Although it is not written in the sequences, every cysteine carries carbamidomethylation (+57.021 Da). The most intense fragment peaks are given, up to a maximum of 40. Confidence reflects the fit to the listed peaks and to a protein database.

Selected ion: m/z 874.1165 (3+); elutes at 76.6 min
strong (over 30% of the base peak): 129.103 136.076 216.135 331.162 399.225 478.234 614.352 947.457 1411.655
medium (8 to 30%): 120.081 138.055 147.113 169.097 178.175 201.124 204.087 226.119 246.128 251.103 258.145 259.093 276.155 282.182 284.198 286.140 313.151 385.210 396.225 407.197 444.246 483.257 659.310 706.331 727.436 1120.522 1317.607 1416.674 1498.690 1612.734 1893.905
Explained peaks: 147.113 [y1+] | 276.155 [y2+] | 407.197 [y3+] | 478.234 [y4+] | 1120.522 [y10+] | 1411.655 [y13+] | 706.331 [y13++] | 1498.690 [y14+] | 1612.734 [y15+] | 1893.905 [y18+] | 947.457 [y18++] | 216.135 [b2+] | 331.162 [b3+] | 444.246 [b4+] | 614.352 [b6+] | 727.436 [b7+] | 129.103 [y1-H2O+] | 258.145 [y2-H2O+] | 313.151 [b3-H2O+] | 483.257 [b5-H2O+] | 169.097 [int(PA)] | 282.182 [int(IPA)] | 284.198 [int(IGL)] | 286.140 [int(DIG)] | 396.225 [int(PAIN)] | 399.225 [int(DIGL)]
Leading candidate: SKDIGLIPAINSPGHMD(-18.01)AMLVAMEK (75%) / another sequence or form (25%)
Neutral mass: 2619.328 Da

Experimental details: Digestion protease: trypsin. Mass spectrometer Orbitrap Fusion Lumos, fragmentation HCD.